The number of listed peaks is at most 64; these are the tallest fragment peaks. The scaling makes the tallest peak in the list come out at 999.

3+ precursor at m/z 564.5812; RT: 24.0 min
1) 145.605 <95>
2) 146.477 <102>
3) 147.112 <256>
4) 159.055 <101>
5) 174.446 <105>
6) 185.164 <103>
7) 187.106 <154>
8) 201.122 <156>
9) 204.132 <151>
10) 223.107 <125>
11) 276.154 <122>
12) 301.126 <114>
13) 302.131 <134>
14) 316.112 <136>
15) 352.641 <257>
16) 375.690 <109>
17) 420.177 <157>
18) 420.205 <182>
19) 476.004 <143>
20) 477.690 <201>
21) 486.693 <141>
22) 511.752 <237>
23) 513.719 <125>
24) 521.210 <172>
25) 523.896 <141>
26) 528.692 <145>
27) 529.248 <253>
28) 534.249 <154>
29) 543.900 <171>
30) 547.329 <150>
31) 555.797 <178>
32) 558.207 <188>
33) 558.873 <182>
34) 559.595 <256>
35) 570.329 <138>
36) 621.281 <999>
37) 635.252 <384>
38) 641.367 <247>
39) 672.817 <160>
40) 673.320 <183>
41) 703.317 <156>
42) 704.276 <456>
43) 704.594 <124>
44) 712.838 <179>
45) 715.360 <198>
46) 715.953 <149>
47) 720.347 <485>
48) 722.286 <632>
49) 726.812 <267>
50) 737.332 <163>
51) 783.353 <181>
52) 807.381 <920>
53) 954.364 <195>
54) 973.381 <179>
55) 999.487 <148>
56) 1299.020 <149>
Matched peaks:
  204.132 y1 +K[Carbamidomethyl]
  420.205 y3 +SE
  534.249 y4 +N
  621.281 y5 +S
  720.347 y6 +V
  807.381 y7 +S
  529.248 y9++ +SY
  301.126 b2 +HY
  521.210 b4 +GY
  635.252 b5 +N
  722.286 b6 +S
  486.693 b8++ +YS
  187.106 y1-NH3
  703.317 y6-NH3
  704.276 b6-H2O
  352.641 b6-H2O++
  954.364 b8-H2O
  477.690 b8-H2O++
Best candidate: HYGYNSYSVSNSEK[Carbamidomethyl]
Chance of being right: 0.60
Other candidates: HYGYNSYSVSNSE[Carbamidomethyl]K (prob. 0.10); something unlisted (prob. 0.30)
Positional isomers that this scan does not fully resolve.
Measured neutral mass: 1690.722 Da

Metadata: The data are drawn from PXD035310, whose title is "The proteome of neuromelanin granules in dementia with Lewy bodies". The specimen is from Homo sapiens. Protein digestion was performed with trypsin. The measurements used Orbitrap Fusion Lumos as the mass spectrometer and HCD for fragmentation.